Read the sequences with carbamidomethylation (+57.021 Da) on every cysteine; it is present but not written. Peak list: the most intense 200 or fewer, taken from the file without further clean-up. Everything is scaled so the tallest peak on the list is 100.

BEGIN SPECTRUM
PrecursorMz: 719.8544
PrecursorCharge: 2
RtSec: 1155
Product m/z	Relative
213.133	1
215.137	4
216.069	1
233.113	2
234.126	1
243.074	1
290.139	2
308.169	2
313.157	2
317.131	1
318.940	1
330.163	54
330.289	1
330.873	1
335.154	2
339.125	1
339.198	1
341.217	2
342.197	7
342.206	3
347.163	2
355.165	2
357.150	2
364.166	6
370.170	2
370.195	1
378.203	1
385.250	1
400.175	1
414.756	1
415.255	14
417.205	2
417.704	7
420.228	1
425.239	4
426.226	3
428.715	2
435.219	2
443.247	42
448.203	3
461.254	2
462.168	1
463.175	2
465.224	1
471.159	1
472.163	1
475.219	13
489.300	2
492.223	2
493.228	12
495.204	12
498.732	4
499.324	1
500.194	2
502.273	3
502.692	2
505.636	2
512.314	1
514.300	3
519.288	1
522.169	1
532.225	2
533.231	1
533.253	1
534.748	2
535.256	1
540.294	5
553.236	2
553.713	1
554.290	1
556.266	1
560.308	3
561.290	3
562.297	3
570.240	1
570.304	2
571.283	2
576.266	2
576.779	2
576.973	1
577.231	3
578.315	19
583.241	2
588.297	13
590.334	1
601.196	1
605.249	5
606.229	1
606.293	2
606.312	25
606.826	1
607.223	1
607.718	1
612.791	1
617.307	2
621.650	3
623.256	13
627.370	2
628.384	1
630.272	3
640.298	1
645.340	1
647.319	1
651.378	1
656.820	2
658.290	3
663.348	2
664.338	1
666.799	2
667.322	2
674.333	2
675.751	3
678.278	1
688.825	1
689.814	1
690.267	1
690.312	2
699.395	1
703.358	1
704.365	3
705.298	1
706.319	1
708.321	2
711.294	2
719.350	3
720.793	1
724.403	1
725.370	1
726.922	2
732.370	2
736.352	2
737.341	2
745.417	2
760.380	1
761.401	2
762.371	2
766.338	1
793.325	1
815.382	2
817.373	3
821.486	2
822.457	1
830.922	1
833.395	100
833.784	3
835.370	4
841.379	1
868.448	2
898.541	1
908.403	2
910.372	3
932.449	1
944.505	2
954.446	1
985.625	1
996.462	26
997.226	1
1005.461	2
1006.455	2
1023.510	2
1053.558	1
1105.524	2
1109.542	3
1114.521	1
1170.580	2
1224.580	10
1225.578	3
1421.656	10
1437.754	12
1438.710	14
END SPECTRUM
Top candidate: TIDLYPIQMCGK
Confidence: 99%
Alternatives: -
Modified residues: only the fixed ones
Molecular formula: C63H103N15O19S2
Monoisotopic mass: 1437.6996 Da
Explained intensity: 55%
Backbone bonds with an ion: 8 of 11
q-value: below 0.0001
Species: Saccharomyces cerevisiae
Precursor neutral mass: 1437.694 Da
Order not shown by the fragments: T1-I2, C10-K12
Explained peaks: 364.166 -> y3 | 495.204 -> y4 | 623.256 -> y5 | 736.352 -> y6 | 833.395 -> y7 | 417.205 -> y7(2+) | 996.462 -> y8 | 498.732 -> y8(2+) | 1109.542 -> y9 | 1224.580 -> y10 | 612.791 -> y10(2+) | 215.137 -> b2 | 330.163 -> b3 | 443.247 -> b4 | 606.312 -> b5 | 703.358 -> b6 | 944.505 -> b8 | 606.229 -> y5-17 | 425.239 -> b4-18 | 588.297 -> b5-18 | 415.255 -> a4 | 578.315 -> a5 | 1438.710 -> prec | 630.272 -> int PIQMC | 1225.578 -> y10 isotope

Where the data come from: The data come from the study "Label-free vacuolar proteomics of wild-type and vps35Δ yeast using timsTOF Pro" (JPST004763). Organism: Saccharomyces cerevisiae. Sample conditions: strain: BY4741; material: isolated vacuoles; genotype: vps35 deletion; time: stationary phase. Proteolytic enzyme: trypsin. Instrument for these spectra: timsTOF Pro.